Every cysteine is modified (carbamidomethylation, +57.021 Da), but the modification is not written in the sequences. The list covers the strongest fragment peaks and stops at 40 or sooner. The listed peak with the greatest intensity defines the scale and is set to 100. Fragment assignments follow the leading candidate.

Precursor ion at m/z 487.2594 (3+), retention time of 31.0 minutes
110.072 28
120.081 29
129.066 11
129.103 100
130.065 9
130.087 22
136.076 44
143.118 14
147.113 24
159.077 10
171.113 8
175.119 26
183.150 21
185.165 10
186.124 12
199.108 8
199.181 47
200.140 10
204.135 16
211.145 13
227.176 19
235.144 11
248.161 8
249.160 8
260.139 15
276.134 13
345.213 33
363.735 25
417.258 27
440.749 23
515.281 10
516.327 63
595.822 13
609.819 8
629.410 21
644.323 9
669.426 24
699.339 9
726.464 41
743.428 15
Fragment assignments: 110.072: Imm-H; 129.103: y1-H2O; 130.087: y1-NH3; 136.076: Imm-Y; 147.113: y1; 248.161: y2; 276.134: a2; 345.213: y3; 440.749: y8++; 743.428: y7
Peptide: TW[Oxidation]IYHGEVLPTK
Reliability: very low, 35%
Other possibilities: n/a
Measured neutral mass: 1458.756 Da

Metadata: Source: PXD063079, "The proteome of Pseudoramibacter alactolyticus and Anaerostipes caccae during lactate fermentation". Organisms in this study: Anaerostipes caccae and Pseudoramibacter alactolyticus. Sample details: material: cells; time: mid-exponential phase. Digestion of the proteins employed trypsin. The peptide ions were fragmented by HCD; the mass spectrometer was Q Exactive.